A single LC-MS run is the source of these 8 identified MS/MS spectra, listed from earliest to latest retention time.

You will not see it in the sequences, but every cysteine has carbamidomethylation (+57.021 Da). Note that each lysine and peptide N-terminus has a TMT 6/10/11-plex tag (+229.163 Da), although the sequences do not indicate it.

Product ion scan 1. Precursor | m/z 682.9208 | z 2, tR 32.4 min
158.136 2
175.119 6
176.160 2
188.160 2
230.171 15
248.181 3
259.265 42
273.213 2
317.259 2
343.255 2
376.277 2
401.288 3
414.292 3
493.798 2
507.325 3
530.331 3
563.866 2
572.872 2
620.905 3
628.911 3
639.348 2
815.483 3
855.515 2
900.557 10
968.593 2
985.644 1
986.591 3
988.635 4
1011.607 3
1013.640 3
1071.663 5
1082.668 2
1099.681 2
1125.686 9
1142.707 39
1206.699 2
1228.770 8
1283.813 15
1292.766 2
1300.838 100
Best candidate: M(ox)KTELIR (0.90)
Peaks accounted for:
158.136 2 ?
175.119 6 y1
176.160 2 ?
188.160 2 ?
230.171 15 tag ion
248.181 3 ?
259.265 42 ?
273.213 2 ?
317.259 2 ?
343.255 2 ?
376.277 2 ?
401.288 3 y3
414.292 3 ?
493.798 2 ?
507.325 3 ?
530.331 3 y4
563.866 2 ?
572.872 2 ?
620.905 3 ?
628.911 3 ?
639.348 2 ?
815.483 3 ?
855.515 2 ?
900.557 10 b4-CH4SO
968.593 2 ?
985.644 1 ?
986.591 3 ?
988.635 4 y6
1011.607 3 ?
1013.640 3 b5-CH4SO
1071.663 5 ?
1082.668 2 ?
1099.681 2 ?
1125.686 9 ?
1142.707 39 ?
1206.699 2 ?
1228.770 8 ?
1283.813 15 ?
1292.766 2 ?
1300.838 100 ?

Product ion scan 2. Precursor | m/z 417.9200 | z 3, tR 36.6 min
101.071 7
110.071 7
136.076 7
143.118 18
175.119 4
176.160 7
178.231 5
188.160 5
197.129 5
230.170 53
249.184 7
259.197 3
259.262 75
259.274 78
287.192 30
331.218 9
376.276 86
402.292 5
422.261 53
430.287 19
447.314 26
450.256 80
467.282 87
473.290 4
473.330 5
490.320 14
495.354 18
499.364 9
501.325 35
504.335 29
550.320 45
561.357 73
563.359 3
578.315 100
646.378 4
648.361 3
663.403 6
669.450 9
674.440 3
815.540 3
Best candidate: GYQIGGAK (0.99)
Peaks accounted for:
101.071 7 Q immonium
110.071 7 ?
136.076 7 Y immonium
143.118 18 ?
175.119 4 ?
176.160 7 ?
178.231 5 ?
188.160 5 ?
197.129 5 ?
230.170 53 tag ion
249.184 7 ?
259.197 3 a1
259.262 75 ?
259.274 78 ?
287.192 30 b1
331.218 9 ?
376.276 86 y1
402.292 5 ?
422.261 53 a2
430.287 19 y2-NH3
447.314 26 y2
450.256 80 b2
467.282 87 ?
473.290 4 ?
473.330 5 ?
490.320 14 ?
495.354 18 ?
499.364 9 ?
501.325 35 ?
504.335 29 y3
550.320 45 a3
561.357 73 y4
563.359 3 ?
578.315 100 b3
646.378 4 ?
648.361 3 ?
663.403 6 ?
669.450 9 ?
674.440 3 y5
815.540 3 ?

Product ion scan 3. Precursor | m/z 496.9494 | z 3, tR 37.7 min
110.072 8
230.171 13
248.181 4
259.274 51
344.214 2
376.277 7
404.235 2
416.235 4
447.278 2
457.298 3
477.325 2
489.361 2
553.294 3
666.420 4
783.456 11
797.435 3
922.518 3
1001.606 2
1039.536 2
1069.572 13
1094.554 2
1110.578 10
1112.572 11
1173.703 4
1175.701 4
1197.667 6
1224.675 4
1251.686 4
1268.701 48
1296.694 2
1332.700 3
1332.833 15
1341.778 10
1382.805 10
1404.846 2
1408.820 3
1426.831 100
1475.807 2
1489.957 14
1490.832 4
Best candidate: ADHHFYLK (0.90)
Peaks accounted for:
110.072 8 H immonium
230.171 13 tag ion
248.181 4 ?
259.274 51 ?
344.214 2 ?
376.277 7 y1
404.235 2 ?
416.235 4 b2
447.278 2 ?
457.298 3 ?
477.325 2 ?
489.361 2 y2
553.294 3 b3
666.420 4 ?
783.456 11 ?
797.435 3 ?
922.518 3 ?
1001.606 2 ?
1039.536 2 ?
1069.572 13 ?
1094.554 2 ?
1110.578 10 ?
1112.572 11 ?
1173.703 4 ?
1175.701 4 ?
1197.667 6 ?
1224.675 4 ?
1251.686 4 ?
1268.701 48 ?
1296.694 2 ?
1332.700 3 ?
1332.833 15 ?
1341.778 10 ?
1382.805 10 ?
1404.846 2 ?
1408.820 3 ?
1426.831 100 ?
1475.807 2 ?
1489.957 14 ?
1490.832 4 ?

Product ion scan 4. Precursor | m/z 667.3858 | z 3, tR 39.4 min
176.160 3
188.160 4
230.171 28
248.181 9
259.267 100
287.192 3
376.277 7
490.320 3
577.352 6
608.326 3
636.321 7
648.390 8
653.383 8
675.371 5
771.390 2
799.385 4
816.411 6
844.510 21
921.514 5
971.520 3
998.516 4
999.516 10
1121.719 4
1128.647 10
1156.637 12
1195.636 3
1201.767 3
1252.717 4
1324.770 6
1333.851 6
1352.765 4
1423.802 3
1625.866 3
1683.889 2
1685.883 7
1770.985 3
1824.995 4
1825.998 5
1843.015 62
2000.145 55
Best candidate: GYGEYKPVASNK (0.99)
Peaks accounted for:
176.160 3 ?
188.160 4 ?
230.171 28 tag ion
248.181 9 ?
259.267 100 ?
287.192 3 b1
376.277 7 y1
490.320 3 y2
577.352 6 y3
608.326 3 a4
636.321 7 b4
648.390 8 y4
653.383 8 ?
675.371 5 ?
771.390 2 a5
799.385 4 b5
816.411 6 ?
844.510 21 y6
921.514 5 ?
971.520 3 ?
998.516 4 ?
999.516 10 ?
1121.719 4 ?
1128.647 10 a6
1156.637 12 b6
1195.636 3 ?
1201.767 3 y7
1252.717 4 ?
1324.770 6 a8
1333.851 6 ?
1352.765 4 b8
1423.802 3 b9
1625.866 3 ?
1683.889 2 ?
1685.883 7 ?
1770.985 3 ?
1824.995 4 ?
1825.998 5 ?
1843.015 62 ?
2000.145 55 prec

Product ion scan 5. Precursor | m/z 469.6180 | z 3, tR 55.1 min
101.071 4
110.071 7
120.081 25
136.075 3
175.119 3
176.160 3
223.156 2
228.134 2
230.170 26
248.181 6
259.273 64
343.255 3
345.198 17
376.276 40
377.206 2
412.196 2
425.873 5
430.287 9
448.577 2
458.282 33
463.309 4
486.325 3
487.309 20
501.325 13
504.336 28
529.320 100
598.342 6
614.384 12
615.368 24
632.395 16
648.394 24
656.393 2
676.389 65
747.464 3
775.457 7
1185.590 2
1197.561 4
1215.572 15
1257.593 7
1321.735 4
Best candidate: DLAFVQQK (0.99)
Peaks accounted for:
101.071 4 Q immonium
110.071 7 ?
120.081 25 F immonium
136.075 3 ?
175.119 3 ?
176.160 3 ?
223.156 2 ?
228.134 2 internal VQ
230.170 26 tag ion
248.181 6 ?
259.273 64 ?
343.255 3 ?
345.198 17 b1
376.276 40 y1
377.206 2 ?
412.196 2 ?
425.873 5 ?
430.287 9 a2
448.577 2 ?
458.282 33 b2
463.309 4 ?
486.325 3 y2-H2O
487.309 20 y2-NH3
501.325 13 a3
504.336 28 y2
529.320 100 b3
598.342 6 ?
614.384 12 y3-H2O
615.368 24 y3-NH3
632.395 16 y3
648.394 24 a4
656.393 2 ?
676.389 65 b4
747.464 3 a5
775.457 7 b5
1185.590 2 ?
1197.561 4 ?
1215.572 15 ?
1257.593 7 ?
1321.735 4 ?

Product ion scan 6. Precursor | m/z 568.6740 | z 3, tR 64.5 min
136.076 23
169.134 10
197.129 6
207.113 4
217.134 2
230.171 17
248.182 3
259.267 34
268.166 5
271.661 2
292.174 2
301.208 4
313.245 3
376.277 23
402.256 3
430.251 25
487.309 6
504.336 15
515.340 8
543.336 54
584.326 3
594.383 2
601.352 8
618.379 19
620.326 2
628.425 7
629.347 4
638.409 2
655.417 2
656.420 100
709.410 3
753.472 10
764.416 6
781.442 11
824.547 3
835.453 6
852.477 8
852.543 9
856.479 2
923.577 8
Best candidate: AELLPVAYNQK (0.99)
Peaks accounted for:
136.076 23 Y immonium
169.134 10 internal PV-CO
197.129 6 internal PV
207.113 4 ?
217.134 2 ?
230.171 17 tag ion
248.182 3 ?
259.267 34 ?
268.166 5 internal PVA
271.661 2 ?
292.174 2 ?
301.208 4 b1
313.245 3 ?
376.277 23 y1
402.256 3 a2
430.251 25 b2
487.309 6 y2-NH3
504.336 15 y2
515.340 8 a3
543.336 54 b3
584.326 3 ?
594.383 2 ?
601.352 8 y3-NH3
618.379 19 y3
620.326 2 ?
628.425 7 a4
629.347 4 ?
638.409 2 b4-H2O
655.417 2 ?
656.420 100 b4
709.410 3 ?
753.472 10 b5
764.416 6 y4-NH3
781.442 11 y4
824.547 3 a6
835.453 6 y5-NH3
852.477 8 y5
852.543 9 b6
856.479 2 ?
923.577 8 b7

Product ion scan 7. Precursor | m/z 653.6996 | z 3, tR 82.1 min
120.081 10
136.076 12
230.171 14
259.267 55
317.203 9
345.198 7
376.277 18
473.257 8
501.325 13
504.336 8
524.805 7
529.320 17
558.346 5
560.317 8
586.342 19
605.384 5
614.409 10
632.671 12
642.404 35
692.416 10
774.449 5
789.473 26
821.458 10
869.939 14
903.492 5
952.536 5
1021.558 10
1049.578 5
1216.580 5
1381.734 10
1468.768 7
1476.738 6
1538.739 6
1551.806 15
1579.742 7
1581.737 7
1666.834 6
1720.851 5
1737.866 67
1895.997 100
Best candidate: DLALFYSVESTQK (0.99)
Peaks accounted for:
120.081 10 F immonium
136.076 12 Y immonium
230.171 14 tag ion
259.267 55 ?
317.203 9 a1
345.198 7 b1
376.277 18 y1
473.257 8 ?
501.325 13 a3
504.336 8 y2
524.805 7 ?
529.320 17 b3
558.346 5 ?
560.317 8 ?
586.342 19 ?
605.384 5 y3
614.409 10 a4
632.671 12 ?
642.404 35 b4
692.416 10 y4
774.449 5 ?
789.473 26 b5
821.458 10 y5
869.939 14 ?
903.492 5 ?
952.536 5 b6
1021.558 10 b7-H2O
1049.578 5 ?
1216.580 5 ?
1381.734 10 ?
1468.768 7 ?
1476.738 6 ?
1538.739 6 ?
1551.806 15 ?
1579.742 7 ?
1581.737 7 ?
1666.834 6 ?
1720.851 5 ?
1737.866 67 ?
1895.997 100 ?

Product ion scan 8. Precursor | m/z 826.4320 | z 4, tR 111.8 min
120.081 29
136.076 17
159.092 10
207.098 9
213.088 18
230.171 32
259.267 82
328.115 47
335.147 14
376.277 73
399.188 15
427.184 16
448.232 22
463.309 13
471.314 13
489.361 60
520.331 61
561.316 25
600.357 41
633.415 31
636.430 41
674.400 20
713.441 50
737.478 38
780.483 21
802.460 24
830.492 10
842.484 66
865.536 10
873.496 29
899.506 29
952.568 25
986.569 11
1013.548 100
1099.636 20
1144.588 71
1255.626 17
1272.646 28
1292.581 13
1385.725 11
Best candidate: LQELEGNMQIAASYPDDVFSQTFLK (0.99)
Peaks accounted for:
120.081 29 F immonium
136.076 17 Y immonium
159.092 10 ?
207.098 9 ?
213.088 18 internal PD
230.171 32 tag ion
259.267 82 ?
328.115 47 internal PDD
335.147 14 ?
376.277 73 y1
399.188 15 ?
427.184 16 internal PDDV
448.232 22 ?
463.309 13 ?
471.314 13 b2
489.361 60 y2
520.331 61 ?
561.316 25 ?
600.357 41 b3
633.415 31 ?
636.430 41 y3
674.400 20 ?
713.441 50 b4
737.478 38 y4
780.483 21 ?
802.460 24 ?
830.492 10 ?
842.484 66 b5
865.536 10 y5
873.496 29 ?
899.506 29 b6
952.568 25 y6
986.569 11 ?
1013.548 100 b7
1099.636 20 y7
1144.588 71 b8
1255.626 17 b9-NH3
1272.646 28 b9
1292.581 13 ?
1385.725 11 b10

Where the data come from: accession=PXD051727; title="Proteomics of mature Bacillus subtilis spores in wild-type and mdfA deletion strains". The analysed material came from Bacillus subtilis PY79. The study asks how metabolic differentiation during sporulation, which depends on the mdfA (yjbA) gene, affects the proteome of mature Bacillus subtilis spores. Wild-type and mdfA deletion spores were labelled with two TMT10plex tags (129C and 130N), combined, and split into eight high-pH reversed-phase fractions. For digestion, trypsin was used. Recorded on Orbitrap Fusion.